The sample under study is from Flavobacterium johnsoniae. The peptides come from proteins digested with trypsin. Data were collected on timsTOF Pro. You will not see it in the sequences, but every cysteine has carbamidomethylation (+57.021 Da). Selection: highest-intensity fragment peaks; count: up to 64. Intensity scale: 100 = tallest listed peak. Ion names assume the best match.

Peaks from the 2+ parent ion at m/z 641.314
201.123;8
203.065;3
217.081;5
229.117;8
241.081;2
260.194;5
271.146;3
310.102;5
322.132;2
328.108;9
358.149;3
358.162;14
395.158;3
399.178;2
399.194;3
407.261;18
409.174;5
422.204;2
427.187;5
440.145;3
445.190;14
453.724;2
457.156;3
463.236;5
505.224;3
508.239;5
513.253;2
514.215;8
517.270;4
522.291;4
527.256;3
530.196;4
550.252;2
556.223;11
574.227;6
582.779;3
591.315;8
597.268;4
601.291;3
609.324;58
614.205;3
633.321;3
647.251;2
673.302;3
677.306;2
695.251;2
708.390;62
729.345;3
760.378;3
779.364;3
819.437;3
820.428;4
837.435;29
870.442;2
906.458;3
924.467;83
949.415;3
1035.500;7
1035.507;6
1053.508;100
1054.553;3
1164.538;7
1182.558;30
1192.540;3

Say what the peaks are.
1053.51 (y9) | 924.47 (y8) | 708.39 (y6) | 609.32 (y5) | 1182.56 (y10) | 837.44 (y7) | 407.26 (y3) | 445.19 (b4) | 358.16 (b3) | 556.22 (b5-H2O) | 201.12 (a2) | 229.12 (b2) | 591.32 (y5-H2O) | 1164.54 (y10-H2O) | 1035.50 (y9-H2O) | 574.23 (b5) | 260.19 (y2) | 427.19 (b4-H2O) | 217.08 (internal ES) | 522.29 (y4) | 582.78 (y10-H2O++) | 819.44 (y7-H2O) | 906.46 (y8-H2O) | 203.07 (internal SD) | 527.26 (y9++) | 673.30 (b6) | 453.72 (y8-H2O++)

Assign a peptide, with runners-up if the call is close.
VEESEVSDFLK 99%

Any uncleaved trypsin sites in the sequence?
Zero missed sites.

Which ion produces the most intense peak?
The ion at m/z 1053.508 is y9, corresponding to the last 9 residues (ESEVSDFLK), charge 1+.

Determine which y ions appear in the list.
y2, y3, y4, y5, y6, y7, y8, y9 and y10.

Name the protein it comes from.
Peptidase family M28 (SAMN05444388_103440, A0A1M5LFZ9), residues 40 to 50 (other genes whose proteins hold it: 1).